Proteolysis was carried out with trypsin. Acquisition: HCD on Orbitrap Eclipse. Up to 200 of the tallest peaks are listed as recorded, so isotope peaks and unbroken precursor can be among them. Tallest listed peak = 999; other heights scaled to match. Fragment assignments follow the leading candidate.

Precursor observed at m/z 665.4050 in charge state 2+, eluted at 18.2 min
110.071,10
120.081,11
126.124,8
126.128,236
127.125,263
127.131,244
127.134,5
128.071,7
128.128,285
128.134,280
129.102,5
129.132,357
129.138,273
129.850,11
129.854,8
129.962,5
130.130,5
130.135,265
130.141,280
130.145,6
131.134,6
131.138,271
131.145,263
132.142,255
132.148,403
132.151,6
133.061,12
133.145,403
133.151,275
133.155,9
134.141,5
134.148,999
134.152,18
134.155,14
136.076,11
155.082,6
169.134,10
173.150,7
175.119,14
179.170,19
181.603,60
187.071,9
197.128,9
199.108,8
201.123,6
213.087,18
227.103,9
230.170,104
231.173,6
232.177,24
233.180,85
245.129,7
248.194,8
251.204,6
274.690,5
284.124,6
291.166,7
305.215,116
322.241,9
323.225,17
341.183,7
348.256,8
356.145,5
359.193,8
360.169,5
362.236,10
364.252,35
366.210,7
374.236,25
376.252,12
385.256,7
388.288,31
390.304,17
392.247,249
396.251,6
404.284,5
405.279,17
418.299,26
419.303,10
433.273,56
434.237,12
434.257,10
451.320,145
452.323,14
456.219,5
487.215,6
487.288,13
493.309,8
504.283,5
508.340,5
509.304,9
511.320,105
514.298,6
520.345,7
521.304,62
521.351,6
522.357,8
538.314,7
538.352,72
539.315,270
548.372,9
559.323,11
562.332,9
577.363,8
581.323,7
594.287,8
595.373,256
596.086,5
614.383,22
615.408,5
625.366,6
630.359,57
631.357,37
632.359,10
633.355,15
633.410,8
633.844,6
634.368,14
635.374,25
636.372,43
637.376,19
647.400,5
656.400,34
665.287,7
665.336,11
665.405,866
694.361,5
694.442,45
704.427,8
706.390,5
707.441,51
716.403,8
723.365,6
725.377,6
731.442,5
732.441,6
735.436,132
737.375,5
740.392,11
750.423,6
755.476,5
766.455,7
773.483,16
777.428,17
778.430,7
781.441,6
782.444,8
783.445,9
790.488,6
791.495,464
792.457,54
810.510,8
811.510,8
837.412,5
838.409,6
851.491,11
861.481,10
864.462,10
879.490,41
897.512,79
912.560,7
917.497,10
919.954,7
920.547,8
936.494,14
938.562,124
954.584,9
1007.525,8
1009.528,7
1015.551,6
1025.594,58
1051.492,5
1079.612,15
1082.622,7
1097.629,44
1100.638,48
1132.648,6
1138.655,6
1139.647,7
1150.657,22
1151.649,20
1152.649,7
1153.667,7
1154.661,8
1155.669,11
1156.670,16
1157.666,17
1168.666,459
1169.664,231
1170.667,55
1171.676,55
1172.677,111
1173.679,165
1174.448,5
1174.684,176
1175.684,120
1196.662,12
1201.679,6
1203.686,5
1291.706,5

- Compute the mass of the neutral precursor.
  It is 1328.795 Da, since (m/z − 1.00728) × 2 gives that value.

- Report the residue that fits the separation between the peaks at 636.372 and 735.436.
  Subtraction gives 99.064, which matches the residue mass of valine (V) (99.068).

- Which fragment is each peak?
  451.320 y1 +K(+304.21), 538.352 y2 +S, 595.373 y3 +G, 694.442 y4 +V, 791.495 y5 +P, 396.251 y5^2+, 938.562 y6 +F, 392.247 b1 +(+304.21)-S, 539.315 b2 +F, 636.372 b3 +P, 735.436 b4 +V, 792.457 b5 +G, 879.490 b6 +S, 520.345 y2-H2O, 577.363 y3-H2O, 773.483 y5-H2O, 920.547 y6-H2O, 521.304 b2-H2O, 861.481 b6-H2O, 364.252 a1, 511.320 a2, 707.441 a4, 851.491 a6, 656.400 precursor-H2O^2+, 665.405 precursor^2+, 169.134 internal PV-CO, 197.128 internal PV, 245.129 internal FP, 341.183 internal PVGS, 120.081 imm F, 305.215 intact tag, 126.124 tag reporter, 126.128 tag reporter, 127.125 tag reporter, 127.131 tag reporter, 127.134 tag reporter, 128.128 tag reporter, 128.134 tag reporter, 129.132 tag reporter, 129.138 tag reporter, 130.130 tag reporter, 130.135 tag reporter, 130.141 tag reporter, 130.145 tag reporter, 131.134 tag reporter, 131.138 tag reporter, 131.145 tag reporter, 132.142 tag reporter, 132.148 tag reporter, 132.151 tag reporter, 133.145 tag reporter, 133.151 tag reporter, 133.155 tag reporter, 134.141 tag reporter, 134.148 tag reporter, 134.152 tag reporter, 134.155 tag reporter, 452.323 y1 isotope, 637.376 b3 isotope

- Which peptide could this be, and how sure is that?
  (+304.21)-SFPVGSK(+304.21)
Match confidence: 0.99

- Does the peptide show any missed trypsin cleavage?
  No, none.

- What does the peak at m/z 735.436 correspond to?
  Ion b4 is the peak at m/z 735.436: the first 4 residues (SFPV), charge 1+.

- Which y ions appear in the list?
  y1, y2, y3, y4, y5 and y6.